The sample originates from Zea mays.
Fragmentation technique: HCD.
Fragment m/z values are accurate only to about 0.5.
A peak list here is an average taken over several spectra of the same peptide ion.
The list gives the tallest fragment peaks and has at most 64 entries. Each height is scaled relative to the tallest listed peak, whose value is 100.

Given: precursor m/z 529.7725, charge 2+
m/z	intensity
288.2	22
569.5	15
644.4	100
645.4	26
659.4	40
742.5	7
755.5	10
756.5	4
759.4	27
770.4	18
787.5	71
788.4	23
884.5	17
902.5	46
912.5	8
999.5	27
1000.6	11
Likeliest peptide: REEPFQPR 99%
Mods: none; Theoretical neutral mass: 1057.5305 Da; Share of listed intensity explained: 80%
Assigned peaks: y5+ = 644.4 | b6+ = 787.5 | y7+ = 902.5 | b5+ = 659.4 | a6+ = 759.4 | y5+ isotope = 645.4 | b6+ isotope = 788.4 | b6-NH3+ = 770.4 | b7+ = 884.5 | y6-H2O+ = 755.5